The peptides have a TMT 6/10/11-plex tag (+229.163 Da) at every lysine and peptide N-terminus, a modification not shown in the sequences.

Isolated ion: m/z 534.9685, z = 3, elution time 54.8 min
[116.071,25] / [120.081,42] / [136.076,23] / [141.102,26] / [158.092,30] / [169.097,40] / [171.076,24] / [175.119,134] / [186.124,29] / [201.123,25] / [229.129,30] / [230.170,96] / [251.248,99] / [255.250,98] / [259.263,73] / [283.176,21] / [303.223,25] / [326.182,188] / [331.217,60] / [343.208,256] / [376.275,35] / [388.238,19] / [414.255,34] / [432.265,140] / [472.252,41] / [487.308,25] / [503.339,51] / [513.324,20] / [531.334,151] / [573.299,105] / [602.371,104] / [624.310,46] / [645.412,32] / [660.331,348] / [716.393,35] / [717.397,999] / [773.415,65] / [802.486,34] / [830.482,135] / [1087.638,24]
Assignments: 175.119 y1 +R, 343.208 y3 +PA, 472.252 y4 +E, 573.299 y5 +T, 660.331 y6 +S, 773.415 y7 +I, 331.217 b1 +T, 432.265 b2 +T, 531.334 b3 +V, 602.371 b4 +A, 717.397 b5 +D, 830.482 b6 +L, 158.092 y1-NH3, 229.129 y2-NH3, 326.182 y3-NH3, 414.255 b2-H2O, 513.324 b3-H2O, 303.223 a1, 503.339 a3, 802.486 a6, 141.102 internal PA-CO, 169.097 internal PA, 201.123 internal TV, 230.170 cleaved tag
Possible peptides:
1) TTVADLISTEPAR (prob. 99%)
PTMs: only the fixed ones; Calculated monoisotopic mass: 1601.8827 Da; Mass error: +0.6 ppm; Matched intensity: 83%; Taxon: Pisum sativum; Neutral mass: 1601.884 Da; Residues whose order the peaks leave open: P11-A12

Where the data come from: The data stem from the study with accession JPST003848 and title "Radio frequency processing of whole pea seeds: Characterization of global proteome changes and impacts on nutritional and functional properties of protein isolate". Organism of origin: Lathyrus oleraceus subsp. oleraceus. Experimental condition: material: seed protein isolate. Protein digestion was performed with trypsin. Acquired on Q Exactive.